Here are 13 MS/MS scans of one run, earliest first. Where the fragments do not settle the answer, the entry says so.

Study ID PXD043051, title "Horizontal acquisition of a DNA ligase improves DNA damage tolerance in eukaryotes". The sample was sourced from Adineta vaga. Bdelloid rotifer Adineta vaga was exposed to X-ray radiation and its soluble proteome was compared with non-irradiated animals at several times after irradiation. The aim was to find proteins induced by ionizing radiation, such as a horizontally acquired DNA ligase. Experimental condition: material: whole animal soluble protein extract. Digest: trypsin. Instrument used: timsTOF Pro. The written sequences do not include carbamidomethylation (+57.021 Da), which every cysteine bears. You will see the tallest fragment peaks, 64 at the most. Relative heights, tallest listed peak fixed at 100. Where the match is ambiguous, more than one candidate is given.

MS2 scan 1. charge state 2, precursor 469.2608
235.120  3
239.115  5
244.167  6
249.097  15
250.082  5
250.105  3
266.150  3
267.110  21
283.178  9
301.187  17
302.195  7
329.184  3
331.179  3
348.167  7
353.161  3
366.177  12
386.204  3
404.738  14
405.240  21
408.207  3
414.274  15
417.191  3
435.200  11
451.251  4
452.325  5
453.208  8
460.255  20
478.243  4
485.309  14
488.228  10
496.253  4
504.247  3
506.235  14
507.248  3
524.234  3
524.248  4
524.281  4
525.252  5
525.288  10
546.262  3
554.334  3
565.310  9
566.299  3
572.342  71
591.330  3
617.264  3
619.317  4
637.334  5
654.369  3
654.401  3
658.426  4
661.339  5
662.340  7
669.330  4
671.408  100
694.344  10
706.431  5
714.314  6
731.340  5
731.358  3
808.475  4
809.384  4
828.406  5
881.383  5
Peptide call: Q[Deamidated]HVSAIGPK (prob. 0.99)
Peak identities:
235.120  3 none
239.115  5 a2
244.167  6 y2
249.097  15 b2-18
250.082  5 b2-17
250.105  3 none
266.150  3 none
267.110  21 b2
283.178  9 y3-18
301.187  17 y3
302.195  7 none
329.184  3 internal SAIG
331.179  3 none
348.167  7 b3-18
353.161  3 none
366.177  12 b3
386.204  3 none
404.738  14 y8^2+
405.240  21 none
408.207  3 none
414.274  15 y4
417.191  3 none
435.200  11 b4-18
451.251  4 none
452.325  5 none
453.208  8 b4
460.255  20 parent-18^2+
478.243  4 none
485.309  14 y5
488.228  10 none
496.253  4 a5
504.247  3 none
506.235  14 b5-18
507.248  3 none
524.234  3 none
524.248  4 b5
524.281  4 none
525.252  5 none
525.288  10 none
546.262  3 none
554.334  3 y6-18
565.310  9 none
566.299  3 none
572.342  71 y6
591.330  3 none
617.264  3 none
619.317  4 b6-18
637.334  5 b6
654.369  3 none
654.401  3 none
658.426  4 none
661.339  5 none
662.340  7 none
669.330  4 none
671.408  100 y7
694.344  10 b7
706.431  5 none
714.314  6 none
731.340  5 none
731.358  3 none
808.475  4 y8
809.384  4 none
828.406  5 none
881.383  5 none

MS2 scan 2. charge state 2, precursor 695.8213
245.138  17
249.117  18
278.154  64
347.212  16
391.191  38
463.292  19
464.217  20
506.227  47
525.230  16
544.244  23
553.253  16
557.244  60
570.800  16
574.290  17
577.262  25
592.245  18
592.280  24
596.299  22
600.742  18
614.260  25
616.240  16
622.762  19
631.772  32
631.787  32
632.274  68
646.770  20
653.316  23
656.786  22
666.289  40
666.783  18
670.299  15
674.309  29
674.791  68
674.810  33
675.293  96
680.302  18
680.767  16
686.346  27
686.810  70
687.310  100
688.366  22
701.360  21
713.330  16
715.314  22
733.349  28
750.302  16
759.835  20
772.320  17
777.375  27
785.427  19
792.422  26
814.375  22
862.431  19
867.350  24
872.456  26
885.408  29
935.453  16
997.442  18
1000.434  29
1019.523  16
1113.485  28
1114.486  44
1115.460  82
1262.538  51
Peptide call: KFDDATVQADMK with a sodium ion in place of a proton (+21.982 Da); the site is not settled (prob. 0.90)
Peak identities:
245.138  17 none
249.117  18 none
278.154  64 y2
347.212  16 none
391.191  38 b3
463.292  19 none
464.217  20 none
506.227  47 b4
525.230  16 none
544.244  23 none
553.253  16 none
557.244  60 b10^2+
570.800  16 none
574.290  17 none
577.262  25 b5
592.245  18 none
592.280  24 none
596.299  22 none
600.742  18 none
614.260  25 y5
616.240  16 none
622.762  19 b11^2+
631.772  32 y11^2+
631.787  32 none
632.274  68 none
646.770  20 none
653.316  23 none
656.786  22 none
666.289  40 none
666.783  18 none
670.299  15 none
674.309  29 none
674.791  68 none
674.810  33 none
675.293  96 none
680.302  18 none
680.767  16 none
686.346  27 none
686.810  70 parent-18^2+
687.310  100 parent-17^2+
688.366  22 none
701.360  21 none
713.330  16 y6
715.314  22 none
733.349  28 none
750.302  16 none
759.835  20 none
772.320  17 none
777.375  27 b7
785.427  19 none
792.422  26 none
814.375  22 y7
862.431  19 none
867.350  24 none
872.456  26 none
885.408  29 y8
935.453  16 none
997.442  18 none
1000.434  29 y9
1019.523  16 none
1113.485  28 b10
1114.486  44 none
1115.460  82 y10
1262.538  51 y11

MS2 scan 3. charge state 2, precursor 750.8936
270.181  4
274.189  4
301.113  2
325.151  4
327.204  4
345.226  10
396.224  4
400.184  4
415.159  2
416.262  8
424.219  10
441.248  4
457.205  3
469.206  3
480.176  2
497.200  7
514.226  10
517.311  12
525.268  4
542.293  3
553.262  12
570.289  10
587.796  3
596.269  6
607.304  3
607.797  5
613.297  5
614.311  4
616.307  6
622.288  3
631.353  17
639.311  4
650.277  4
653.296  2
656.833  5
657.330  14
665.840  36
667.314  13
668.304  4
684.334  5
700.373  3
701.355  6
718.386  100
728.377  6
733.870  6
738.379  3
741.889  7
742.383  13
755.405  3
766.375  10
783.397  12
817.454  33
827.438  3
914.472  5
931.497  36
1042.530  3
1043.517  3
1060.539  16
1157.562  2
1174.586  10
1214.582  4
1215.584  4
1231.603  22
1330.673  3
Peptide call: not identified

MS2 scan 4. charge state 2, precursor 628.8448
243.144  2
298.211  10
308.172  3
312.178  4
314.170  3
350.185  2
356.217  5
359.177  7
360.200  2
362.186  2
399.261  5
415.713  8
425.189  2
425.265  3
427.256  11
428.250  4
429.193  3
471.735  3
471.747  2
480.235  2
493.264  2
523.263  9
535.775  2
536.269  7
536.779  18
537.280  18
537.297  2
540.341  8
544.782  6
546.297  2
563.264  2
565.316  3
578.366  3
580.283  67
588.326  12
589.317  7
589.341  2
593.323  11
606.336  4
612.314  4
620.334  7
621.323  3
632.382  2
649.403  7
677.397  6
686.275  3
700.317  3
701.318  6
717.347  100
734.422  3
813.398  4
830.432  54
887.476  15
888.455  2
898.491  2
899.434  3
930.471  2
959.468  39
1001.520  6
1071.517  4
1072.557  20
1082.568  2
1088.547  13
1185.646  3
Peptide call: ALELIHYNQR (prob. 0.99)
Peak identities:
243.144  2 none
298.211  10 none
308.172  3 none
312.178  4 none
314.170  3 b3
350.185  2 none
356.217  5 internal LEL
359.177  7 y5^2+
360.200  2 none
362.186  2 none
399.261  5 a4
415.713  8 y6^2+
425.189  2 none
425.265  3 none
427.256  11 b4
428.250  4 none
429.193  3 none
471.735  3 none
471.747  2 none
480.235  2 none
493.264  2 none
523.263  9 none
535.775  2 none
536.269  7 none
536.779  18 y8^2+
537.280  18 y8^2+ isotope
537.297  2 none
540.341  8 b5
544.782  6 none
546.297  2 none
563.264  2 y4-17
565.316  3 none
578.366  3 none
580.283  67 y4
588.326  12 none
589.317  7 none
589.341  2 none
593.323  11 y9^2+
606.336  4 none
612.314  4 none
620.334  7 parent-17^2+
621.323  3 none
632.382  2 none
649.403  7 a6
677.397  6 b6
686.275  3 none
700.317  3 y5-17
701.318  6 none
717.347  100 y5
734.422  3 none
813.398  4 y6-17
830.432  54 y6
887.476  15 none
888.455  2 none
898.491  2 none
899.434  3 none
930.471  2 none
959.468  39 none
1001.520  6 none
1071.517  4 none
1072.557  20 y8
1082.568  2 b9
1088.547  13 none
1185.646  3 y9

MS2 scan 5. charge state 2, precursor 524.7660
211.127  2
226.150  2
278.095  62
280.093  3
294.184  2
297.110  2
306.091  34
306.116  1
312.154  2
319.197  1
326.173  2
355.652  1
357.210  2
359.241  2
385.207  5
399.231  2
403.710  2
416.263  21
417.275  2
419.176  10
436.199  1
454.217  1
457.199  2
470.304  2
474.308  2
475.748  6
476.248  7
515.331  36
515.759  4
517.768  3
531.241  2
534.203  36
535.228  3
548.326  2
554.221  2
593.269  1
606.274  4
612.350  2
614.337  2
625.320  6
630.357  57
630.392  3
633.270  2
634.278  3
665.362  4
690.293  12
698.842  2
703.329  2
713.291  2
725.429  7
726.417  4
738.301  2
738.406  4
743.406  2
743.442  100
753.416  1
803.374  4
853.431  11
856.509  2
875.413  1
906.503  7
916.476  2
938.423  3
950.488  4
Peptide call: no reliable match

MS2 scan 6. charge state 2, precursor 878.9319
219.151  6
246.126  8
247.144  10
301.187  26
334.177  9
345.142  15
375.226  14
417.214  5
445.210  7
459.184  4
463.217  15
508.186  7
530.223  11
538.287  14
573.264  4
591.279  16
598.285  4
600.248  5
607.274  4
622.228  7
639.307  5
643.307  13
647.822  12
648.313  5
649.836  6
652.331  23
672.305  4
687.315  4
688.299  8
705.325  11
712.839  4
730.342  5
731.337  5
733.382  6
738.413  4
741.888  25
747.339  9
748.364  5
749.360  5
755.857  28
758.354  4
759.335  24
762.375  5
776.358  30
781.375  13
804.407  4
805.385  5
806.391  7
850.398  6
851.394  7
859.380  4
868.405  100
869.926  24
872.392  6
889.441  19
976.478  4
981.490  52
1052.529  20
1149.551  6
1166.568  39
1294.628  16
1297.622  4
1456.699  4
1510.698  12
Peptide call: FVSEQNAISQDYLN[Deamidated]K (prob. 0.95)
Peak identities:
219.151  6 a2
246.126  8 none
247.144  10 b2
301.187  26 none
334.177  9 b3
345.142  15 internal SEQ
375.226  14 y3
417.214  5 none
445.210  7 b4-18
459.184  4 internal SEQN
463.217  15 b4
508.186  7 none
530.223  11 none
538.287  14 y4
573.264  4 b5-18
591.279  16 b5
598.285  4 none
600.248  5 none
607.274  4 none
622.228  7 none
639.307  5 y11-17^2+
643.307  13 none
647.822  12 y11^2+
648.313  5 none
649.836  6 none
652.331  23 none
672.305  4 none
687.315  4 b6-18
688.299  8 b6-17
705.325  11 b6
712.839  4 none
730.342  5 none
731.337  5 none
733.382  6 none
738.413  4 none
741.888  25 none
747.339  9 y13-17^2+
748.364  5 a7
749.360  5 none
755.857  28 y13^2+
758.354  4 b7-18
759.335  24 b7-17
762.375  5 none
776.358  30 b7
781.375  13 y6
804.407  4 none
805.385  5 y14^2+
806.391  7 none
850.398  6 y7-18
851.394  7 none
859.380  4 none
868.405  100 y7
869.926  24 parent-18^2+
872.392  6 none
889.441  19 b8
976.478  4 b9
981.490  52 y8
1052.529  20 y9
1149.551  6 y10-17
1166.568  39 y10
1294.628  16 y11
1297.622  4 none
1456.699  4 none
1510.698  12 y13

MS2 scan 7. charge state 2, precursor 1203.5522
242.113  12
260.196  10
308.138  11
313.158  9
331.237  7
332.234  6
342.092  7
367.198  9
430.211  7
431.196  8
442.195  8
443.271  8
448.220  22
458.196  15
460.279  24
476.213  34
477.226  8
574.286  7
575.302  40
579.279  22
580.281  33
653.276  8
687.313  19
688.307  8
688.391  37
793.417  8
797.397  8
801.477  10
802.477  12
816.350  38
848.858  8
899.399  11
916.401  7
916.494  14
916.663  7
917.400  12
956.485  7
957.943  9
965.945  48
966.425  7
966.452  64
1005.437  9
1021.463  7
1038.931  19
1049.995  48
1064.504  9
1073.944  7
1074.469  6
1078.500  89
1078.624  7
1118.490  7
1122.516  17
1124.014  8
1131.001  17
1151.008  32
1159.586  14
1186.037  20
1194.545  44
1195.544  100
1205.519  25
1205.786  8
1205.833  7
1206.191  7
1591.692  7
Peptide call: YSGPAPVETS[Formyl]TENEDIIDEAIK (prob. 0.35) / YSGPAPVET[Formyl]STENEDIIDEAIK (prob. 0.25) / YSGPAPVETST[Formyl]ENEDIIDEAIK (prob. 0.25) / anything else (prob. 0.15)
Positional isomers that this scan does not fully resolve.
Peak identities for the leading candidate:
242.113  12 internal SGP
260.196  10 y2
308.138  11 none
313.158  9 none
331.237  7 y3
332.234  6 none
342.092  7 none
367.198  9 none
430.211  7 none
431.196  8 none
442.195  8 none
443.271  8 none
448.220  22 a5
458.196  15 b5-18
460.279  24 y4
476.213  34 b5
477.226  8 none
574.286  7 none
575.302  40 y5
579.279  22 none
580.281  33 none
653.276  8 none
687.313  19 none
688.307  8 none
688.391  37 y6
793.417  8 none
797.397  8 none
801.477  10 y7
802.477  12 none
816.350  38 none
848.858  8 none
899.399  11 none
916.401  7 none
916.494  14 y8
916.663  7 none
917.400  12 none
956.485  7 none
957.943  9 none
965.945  48 y17^2+
966.425  7 none
966.452  64 y17^2+ isotope
1005.437  9 none
1021.463  7 none
1038.931  19 none
1049.995  48 y19^2+
1064.504  9 none
1073.944  7 none
1074.469  6 none
1078.500  89 y20^2+
1078.624  7 none
1118.490  7 b11
1122.516  17 none
1124.014  8 none
1131.001  17 none
1151.008  32 none
1159.586  14 y10
1186.037  20 none
1194.545  44 parent-18^2+
1195.544  100 none
1205.519  25 none
1205.786  8 none
1205.833  7 none
1206.191  7 none
1591.692  7 none

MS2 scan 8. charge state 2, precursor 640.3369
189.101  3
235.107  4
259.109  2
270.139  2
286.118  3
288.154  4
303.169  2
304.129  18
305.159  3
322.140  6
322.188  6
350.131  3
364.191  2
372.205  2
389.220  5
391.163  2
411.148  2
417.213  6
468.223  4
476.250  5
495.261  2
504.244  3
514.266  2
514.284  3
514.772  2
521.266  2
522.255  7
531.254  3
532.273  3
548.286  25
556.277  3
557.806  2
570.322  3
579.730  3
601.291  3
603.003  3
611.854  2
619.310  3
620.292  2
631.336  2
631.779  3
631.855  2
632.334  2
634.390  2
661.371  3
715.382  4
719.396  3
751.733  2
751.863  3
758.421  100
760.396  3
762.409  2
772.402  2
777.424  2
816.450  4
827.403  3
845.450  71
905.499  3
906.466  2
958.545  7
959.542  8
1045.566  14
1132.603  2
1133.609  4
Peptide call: no peptide assigned

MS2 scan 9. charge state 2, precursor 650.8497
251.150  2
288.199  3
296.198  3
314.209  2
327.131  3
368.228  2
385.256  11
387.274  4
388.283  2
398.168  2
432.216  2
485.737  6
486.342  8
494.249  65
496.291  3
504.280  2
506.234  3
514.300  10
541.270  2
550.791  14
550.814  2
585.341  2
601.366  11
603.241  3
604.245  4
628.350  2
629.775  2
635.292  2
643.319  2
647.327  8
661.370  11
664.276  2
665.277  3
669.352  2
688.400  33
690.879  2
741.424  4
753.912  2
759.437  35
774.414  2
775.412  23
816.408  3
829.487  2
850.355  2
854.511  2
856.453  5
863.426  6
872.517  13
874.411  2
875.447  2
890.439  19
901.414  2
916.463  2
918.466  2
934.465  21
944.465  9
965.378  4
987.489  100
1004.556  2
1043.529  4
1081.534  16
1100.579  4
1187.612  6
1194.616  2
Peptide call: unassigned

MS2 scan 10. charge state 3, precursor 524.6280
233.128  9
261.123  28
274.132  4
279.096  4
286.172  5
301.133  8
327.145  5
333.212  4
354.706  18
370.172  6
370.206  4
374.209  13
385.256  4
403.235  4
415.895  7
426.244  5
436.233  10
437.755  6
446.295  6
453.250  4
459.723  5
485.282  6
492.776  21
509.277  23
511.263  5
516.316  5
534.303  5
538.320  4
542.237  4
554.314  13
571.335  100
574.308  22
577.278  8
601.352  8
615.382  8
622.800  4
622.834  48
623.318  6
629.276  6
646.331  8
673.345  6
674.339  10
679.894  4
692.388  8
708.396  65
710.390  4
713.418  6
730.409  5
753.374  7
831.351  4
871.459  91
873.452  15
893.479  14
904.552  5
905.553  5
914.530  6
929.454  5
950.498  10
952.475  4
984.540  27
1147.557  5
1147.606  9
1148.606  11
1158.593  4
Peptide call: LTIPYLYHPWVR[Methyl] (prob. 0.65) / LNVPYLYHPWIR with an M+1 precursor (prob. 0.20) / anything else (prob. 0.15)
More than one peptide fits the precursor and some of the fragments.
Peak identities for the leading candidate:
233.128  9 internal PY-28
261.123  28 internal PY
274.132  4 none
279.096  4 none
286.172  5 y4^2+
301.133  8 none
327.145  5 none
333.212  4 none
354.706  18 y5^2+
370.172  6 none
370.206  4 none
374.209  13 internal IPY
385.256  4 none
403.235  4 none
415.895  7 none
426.244  5 none
436.233  10 y6^2+
437.755  6 none
446.295  6 none
453.250  4 y10^3+
459.723  5 none
485.282  6 none
492.776  21 y7^2+
509.277  23 none
511.263  5 none
516.316  5 none
534.303  5 none
538.320  4 none
542.237  4 none
554.314  13 y4-17
571.335  100 y4
574.308  22 y8^2+
577.278  8 internal YLYH
601.352  8 none
615.382  8 none
622.800  4 none
622.834  48 y9^2+
623.318  6 none
629.276  6 none
646.331  8 none
673.345  6 none
674.339  10 none
679.894  4 none
692.388  8 none
708.396  65 y5
710.390  4 none
713.418  6 none
730.409  5 none
753.374  7 none
831.351  4 none
871.459  91 y6
873.452  15 none
893.479  14 none
904.552  5 none
905.553  5 none
914.530  6 none
929.454  5 none
950.498  10 none
952.475  4 none
984.540  27 y7
1147.557  5 none
1147.606  9 y8
1148.606  11 y8 isotope
1158.593  4 none

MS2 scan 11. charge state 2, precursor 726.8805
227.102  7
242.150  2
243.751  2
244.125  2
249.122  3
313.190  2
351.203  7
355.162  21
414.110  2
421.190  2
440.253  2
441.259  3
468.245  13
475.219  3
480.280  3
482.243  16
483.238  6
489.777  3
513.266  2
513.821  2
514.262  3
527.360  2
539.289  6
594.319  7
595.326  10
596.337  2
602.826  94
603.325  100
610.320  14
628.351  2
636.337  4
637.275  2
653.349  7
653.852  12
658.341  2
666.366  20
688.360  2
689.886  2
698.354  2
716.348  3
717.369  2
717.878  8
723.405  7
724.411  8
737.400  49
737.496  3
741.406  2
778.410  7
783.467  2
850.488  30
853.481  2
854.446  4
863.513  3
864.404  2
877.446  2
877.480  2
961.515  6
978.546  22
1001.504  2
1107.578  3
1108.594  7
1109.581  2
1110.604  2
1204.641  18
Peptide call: no reliable match

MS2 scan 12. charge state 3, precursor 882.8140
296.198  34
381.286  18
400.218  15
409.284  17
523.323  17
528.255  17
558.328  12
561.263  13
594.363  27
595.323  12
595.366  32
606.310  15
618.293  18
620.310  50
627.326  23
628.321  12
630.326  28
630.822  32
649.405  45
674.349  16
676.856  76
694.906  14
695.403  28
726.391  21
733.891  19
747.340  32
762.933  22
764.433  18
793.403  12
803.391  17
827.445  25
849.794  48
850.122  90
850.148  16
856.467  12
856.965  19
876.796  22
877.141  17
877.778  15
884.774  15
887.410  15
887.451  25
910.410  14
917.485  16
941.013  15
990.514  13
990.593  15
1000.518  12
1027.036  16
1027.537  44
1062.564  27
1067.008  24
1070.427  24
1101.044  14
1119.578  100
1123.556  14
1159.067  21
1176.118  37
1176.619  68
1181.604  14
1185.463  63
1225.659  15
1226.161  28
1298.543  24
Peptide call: VPVINAGDGIGEHPTQALLDVFTIR[Methyl] (prob. 0.65) / VPVINAGDGIGEHPTQALLD[Methyl]VFTIR (prob. 0.20) / anything else (prob. 0.15)
Positional isomers that this scan does not fully resolve.
Peak identities for the leading candidate:
296.198  34 b3
381.286  18 a4
400.218  15 none
409.284  17 b4
523.323  17 b5
528.255  17 none
558.328  12 none
561.263  13 none
594.363  27 b6
595.323  12 none
595.366  32 none
606.310  15 none
618.293  18 none
620.310  50 none
627.326  23 none
628.321  12 none
630.326  28 b13^2+
630.822  32 none
649.405  45 y5
674.349  16 none
676.856  76 none
694.906  14 none
695.403  28 none
726.391  21 none
733.891  19 none
747.340  32 none
762.933  22 y13^2+
764.433  18 y6
793.403  12 b16^2+
803.391  17 none
827.445  25 y14^2+
849.794  48 y24^3+
850.122  90 y24^3+ isotope
850.148  16 none
856.467  12 none
856.965  19 none
876.796  22 parent-18^3+
877.141  17 parent-17^3+
877.778  15 none
884.774  15 none
887.410  15 none
887.451  25 none
910.410  14 none
917.485  16 none
941.013  15 y17^2+
990.514  13 b20-18^2+
990.593  15 y8
1000.518  12 none
1027.036  16 y19^2+
1027.537  44 none
1062.564  27 y20^2+
1067.008  24 none
1070.427  24 none
1101.044  14 none
1119.578  100 y21^2+
1123.556  14 none
1159.067  21 none
1176.118  37 y22^2+
1176.619  68 y22^2+ isotope
1181.604  14 none
1185.463  63 none
1225.659  15 y23^2+
1226.161  28 y23^2+ isotope
1298.543  24 none

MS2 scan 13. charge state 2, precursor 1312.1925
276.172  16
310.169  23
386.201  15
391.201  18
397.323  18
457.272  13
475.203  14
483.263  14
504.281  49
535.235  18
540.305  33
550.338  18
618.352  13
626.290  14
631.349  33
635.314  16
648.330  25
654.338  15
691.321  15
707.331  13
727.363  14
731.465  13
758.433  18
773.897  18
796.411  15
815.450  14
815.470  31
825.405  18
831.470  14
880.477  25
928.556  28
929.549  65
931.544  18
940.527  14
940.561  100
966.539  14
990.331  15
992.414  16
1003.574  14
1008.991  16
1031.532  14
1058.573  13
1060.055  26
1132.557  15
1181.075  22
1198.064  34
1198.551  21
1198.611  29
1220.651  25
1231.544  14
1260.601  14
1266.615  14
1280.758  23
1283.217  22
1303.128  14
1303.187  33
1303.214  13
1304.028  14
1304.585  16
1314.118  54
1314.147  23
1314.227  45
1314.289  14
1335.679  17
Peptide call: no confident match